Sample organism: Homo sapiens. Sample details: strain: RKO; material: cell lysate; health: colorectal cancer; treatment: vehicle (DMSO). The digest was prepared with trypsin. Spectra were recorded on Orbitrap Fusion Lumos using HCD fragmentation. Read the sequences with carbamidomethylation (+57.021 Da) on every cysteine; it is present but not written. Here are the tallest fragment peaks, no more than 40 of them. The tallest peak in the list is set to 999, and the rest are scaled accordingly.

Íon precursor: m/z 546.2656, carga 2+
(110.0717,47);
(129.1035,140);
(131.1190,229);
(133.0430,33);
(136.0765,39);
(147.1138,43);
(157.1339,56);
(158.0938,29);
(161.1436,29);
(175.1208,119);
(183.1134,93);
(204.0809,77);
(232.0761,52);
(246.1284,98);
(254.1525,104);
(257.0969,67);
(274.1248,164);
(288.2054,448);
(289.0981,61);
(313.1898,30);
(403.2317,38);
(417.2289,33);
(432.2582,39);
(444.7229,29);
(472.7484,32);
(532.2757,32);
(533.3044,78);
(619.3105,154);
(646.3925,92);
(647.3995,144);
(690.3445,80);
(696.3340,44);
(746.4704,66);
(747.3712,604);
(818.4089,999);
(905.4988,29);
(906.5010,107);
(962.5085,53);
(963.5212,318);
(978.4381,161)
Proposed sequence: LCAGASEDIR (confidence 99%)
Modified residues: only the fixed ones | Theoretical neutral mass: 1090.5077 Da | Precursor error: +8.2 ppm | Explained intensity: 62% | Bonds covered: 9 of 9 | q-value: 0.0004 | Source protein: Unconventional myosin-VI (MYO6, Q9UM54) | Residues: 251-260 | Protein's organism: Homo sapiens | Neutral mass: 1090.517 Da
Fragment matches:
  133.0430 Imm-C(cam)
  158.0938 y1-NH3
  175.1208 y1
  204.0809 int. CA-CO
  232.0761 int. CA
  246.1284 a2
  274.1248 b2
  288.2054 y2
  289.0981 int. CAG
  403.2317 y3
  532.2757 y4
  619.3105 y5
  690.3445 y6
  747.3712 y7
  818.4089 y8
  978.4381 y9